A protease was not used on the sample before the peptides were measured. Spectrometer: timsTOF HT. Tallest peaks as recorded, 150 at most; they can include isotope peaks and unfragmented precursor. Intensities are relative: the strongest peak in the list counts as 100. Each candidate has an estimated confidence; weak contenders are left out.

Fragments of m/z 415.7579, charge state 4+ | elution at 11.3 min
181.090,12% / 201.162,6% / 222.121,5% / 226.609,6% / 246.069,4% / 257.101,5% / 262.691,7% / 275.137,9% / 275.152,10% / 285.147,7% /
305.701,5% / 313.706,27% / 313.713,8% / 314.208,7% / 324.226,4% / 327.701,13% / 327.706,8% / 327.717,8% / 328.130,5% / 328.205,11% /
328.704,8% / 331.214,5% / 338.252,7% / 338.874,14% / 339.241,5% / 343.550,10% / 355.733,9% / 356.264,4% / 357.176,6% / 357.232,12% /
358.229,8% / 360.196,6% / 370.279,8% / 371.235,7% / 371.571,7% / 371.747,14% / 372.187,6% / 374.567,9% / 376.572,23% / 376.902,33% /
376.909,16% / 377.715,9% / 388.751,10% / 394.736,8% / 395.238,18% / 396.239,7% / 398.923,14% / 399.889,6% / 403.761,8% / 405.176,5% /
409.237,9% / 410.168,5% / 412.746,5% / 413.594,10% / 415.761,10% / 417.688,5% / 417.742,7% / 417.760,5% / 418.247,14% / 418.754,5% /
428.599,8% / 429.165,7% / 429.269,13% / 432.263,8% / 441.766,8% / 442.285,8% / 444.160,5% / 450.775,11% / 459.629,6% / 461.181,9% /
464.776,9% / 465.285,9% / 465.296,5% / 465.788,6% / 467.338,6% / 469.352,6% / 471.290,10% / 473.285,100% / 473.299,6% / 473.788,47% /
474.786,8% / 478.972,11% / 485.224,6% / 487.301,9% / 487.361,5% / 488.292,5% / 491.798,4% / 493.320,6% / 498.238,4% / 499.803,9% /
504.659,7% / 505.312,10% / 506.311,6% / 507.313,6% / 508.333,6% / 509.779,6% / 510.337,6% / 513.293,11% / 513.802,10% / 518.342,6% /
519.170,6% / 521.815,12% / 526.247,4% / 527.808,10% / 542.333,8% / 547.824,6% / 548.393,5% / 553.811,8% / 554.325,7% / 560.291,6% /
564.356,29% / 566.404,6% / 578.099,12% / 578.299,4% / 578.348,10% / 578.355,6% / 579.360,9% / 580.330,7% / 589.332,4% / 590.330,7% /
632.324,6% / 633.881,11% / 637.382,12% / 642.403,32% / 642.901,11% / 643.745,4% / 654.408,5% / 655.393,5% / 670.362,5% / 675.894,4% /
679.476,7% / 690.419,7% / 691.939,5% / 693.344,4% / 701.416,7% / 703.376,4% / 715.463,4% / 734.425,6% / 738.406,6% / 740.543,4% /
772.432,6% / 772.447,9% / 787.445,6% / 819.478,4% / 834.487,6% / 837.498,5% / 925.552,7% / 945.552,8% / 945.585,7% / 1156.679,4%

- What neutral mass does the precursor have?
  Mass (neutral) 1659.002 Da, computed as (m/z − 1.00728) × 4.

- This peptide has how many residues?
  Peptide length = 13 residues.

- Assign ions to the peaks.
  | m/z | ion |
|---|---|
| 505.312 | y_4 |
| 715.463 | y_6 +PI |
| 358.229 | y_6++ |
| 654.408 | b_5 |
| 327.706 | b_5++ |
| 409.237 | b_6++ +Y |
| 945.552 | b_7 +K |
| 473.285 | b_7++ |
| 521.815 | b_8++ +P |
| 578.355 | b_9++ +I |
| 642.403 | b_10++ +K |
| 428.599 | b_10+++ |
| 360.196 | y_3-NH3 |
| 488.292 | y_4-NH3 |
| 772.447 | y_12-NH3++ |
| 508.333 | b_4-NH3 |
| 637.382 | b_5-NH3 |
| 464.776 | b_7-NH3++ |
| 513.293 | b_8-NH3++ |
| 633.881 | b_10-NH3++ |
| 339.241 | internal KPI |
| 356.264 | internal KKV |
| 370.279 | internal IKK |
| 467.338 | internal KPIK |
| 469.352 | internal IKKV |
| 566.404 | internal PIKKV |
| 473.788 | b_7++ isotope |
| 506.311 | y_4 isotope |
| 642.901 | b_10++ isotope |

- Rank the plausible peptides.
  VRRLEYKPIKKVM
Estimated probability: 0.99

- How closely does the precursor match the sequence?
  Calculated m/z 415.7577 implies an error of +0.4 ppm.